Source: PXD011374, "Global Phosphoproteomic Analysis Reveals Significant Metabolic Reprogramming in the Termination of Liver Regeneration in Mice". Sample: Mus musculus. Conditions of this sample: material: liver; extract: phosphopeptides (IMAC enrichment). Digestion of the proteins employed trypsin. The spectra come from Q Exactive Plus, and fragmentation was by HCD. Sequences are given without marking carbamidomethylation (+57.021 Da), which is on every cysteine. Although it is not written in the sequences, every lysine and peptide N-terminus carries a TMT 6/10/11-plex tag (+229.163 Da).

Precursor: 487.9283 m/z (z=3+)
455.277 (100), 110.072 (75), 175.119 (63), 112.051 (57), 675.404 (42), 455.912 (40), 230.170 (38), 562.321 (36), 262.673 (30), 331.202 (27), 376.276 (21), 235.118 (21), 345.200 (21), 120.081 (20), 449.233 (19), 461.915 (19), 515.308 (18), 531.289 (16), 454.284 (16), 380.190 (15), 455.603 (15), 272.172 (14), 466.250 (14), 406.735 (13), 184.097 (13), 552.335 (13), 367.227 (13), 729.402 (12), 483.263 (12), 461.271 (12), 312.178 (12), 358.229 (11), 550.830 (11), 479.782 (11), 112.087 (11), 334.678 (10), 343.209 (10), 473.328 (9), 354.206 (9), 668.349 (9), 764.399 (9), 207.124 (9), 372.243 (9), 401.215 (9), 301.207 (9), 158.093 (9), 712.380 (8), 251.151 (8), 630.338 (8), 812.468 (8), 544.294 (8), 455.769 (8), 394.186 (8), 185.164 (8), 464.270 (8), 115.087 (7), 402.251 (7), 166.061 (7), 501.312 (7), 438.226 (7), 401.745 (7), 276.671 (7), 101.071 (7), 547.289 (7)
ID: AAT[Phospho]PHLLHHR
Confidence: 99%
Calculated mass: 1460.7605 Da
Precursor mass error: +1.8 ppm
Share of listed intensity explained: 35%
Cleavages seen: 8 of 9
From protein: Zinc finger CCCH domain-containing protein 4 (Zc3h4, Q6ZPZ3)
Position in protein: 38-47
Protein's organism: Mus musculus
Observed mass: 1460.763 Da
Order taken from the database: T3-P4
Ion assignments: 110.07 = immonium H | 175.12 = y1 | 675.40 = y5 | 230.17 = whole tag | 562.32 = y4 | 345.20 = b5-H3PO4++ | 449.23 = y3 | 406.74 = y6++ | 552.34 = b4-H3PO4 | 312.18 = y2 | 112.09 = immonium R-NH3 | 372.24 = b2 | 301.21 = b1 | 158.09 = y1-NH3 | 812.47 = y6 | 394.19 = b5++ | 401.75 = b6-H3PO4++